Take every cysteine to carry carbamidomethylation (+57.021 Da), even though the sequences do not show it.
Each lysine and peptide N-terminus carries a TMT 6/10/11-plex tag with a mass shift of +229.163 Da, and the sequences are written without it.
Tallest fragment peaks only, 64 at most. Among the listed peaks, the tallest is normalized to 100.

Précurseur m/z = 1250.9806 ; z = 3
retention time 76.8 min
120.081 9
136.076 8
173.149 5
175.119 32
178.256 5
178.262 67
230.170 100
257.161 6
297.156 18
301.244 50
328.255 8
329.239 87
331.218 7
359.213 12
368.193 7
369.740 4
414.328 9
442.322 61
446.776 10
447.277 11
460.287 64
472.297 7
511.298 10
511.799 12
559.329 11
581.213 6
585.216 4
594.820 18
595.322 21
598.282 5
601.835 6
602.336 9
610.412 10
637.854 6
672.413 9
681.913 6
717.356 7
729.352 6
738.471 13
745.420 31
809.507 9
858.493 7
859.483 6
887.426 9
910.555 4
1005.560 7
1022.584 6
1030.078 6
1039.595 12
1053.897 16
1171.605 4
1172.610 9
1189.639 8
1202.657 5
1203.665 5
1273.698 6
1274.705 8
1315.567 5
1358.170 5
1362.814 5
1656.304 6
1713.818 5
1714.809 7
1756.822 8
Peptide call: VLPAQATEYAFAFIQVPQDEDARTDAVDSVVR
Posterior probability: 0.90
Runners-up: -
Chemical formula: C164[13C]4H261N42[15N]O54
Calculated mass: 3749.9104 Da
Precursor mass error: +2.6 ppm
Intensity explained: 64%
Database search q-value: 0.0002
Residues the ladder does not order: P3-A4, F11-D21, A22-D25, A26-D28, S29-V31
Assignments: 120.081: Imm-F, 136.076: Imm-Y, 175.119: y1, 230.170: intact tag, 257.161: y2-NH3, 297.156: int PAQ, 301.244: a1, 329.239: b1, 368.193: int PAQA, 414.328: a2, 442.322: b2, 460.287: y4, 585.216: int PQDED, 594.820: y11 2+, 595.322: y11 2+ M+1, 598.282: int PAQATE, 610.412: b4, 738.471: b5, 745.420: y7, 809.507: b6, 910.555: b7, 1039.595: b8, 1171.605: y11-NH3, 1202.657: b9, 1203.665: b9 M+1, 1273.698: b10, 1274.705: b10 M+1

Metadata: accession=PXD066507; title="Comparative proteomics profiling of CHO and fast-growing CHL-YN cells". In terms of species, the sample is from Cricetulus griseus. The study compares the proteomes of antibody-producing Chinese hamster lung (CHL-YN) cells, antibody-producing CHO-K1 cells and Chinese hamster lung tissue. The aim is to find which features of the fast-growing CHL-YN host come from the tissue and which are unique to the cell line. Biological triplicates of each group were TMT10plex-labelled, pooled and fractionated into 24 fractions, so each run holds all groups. Sample conditions: tmt channels: CHO-K1-IgG cells, CHL-YN-IgG cells, lung tissue (triplicates); fraction: 12. Enzyme used for proteolysis: trypsin. The instrument was Orbitrap Fusion Lumos, and the fragmentation method was HCD.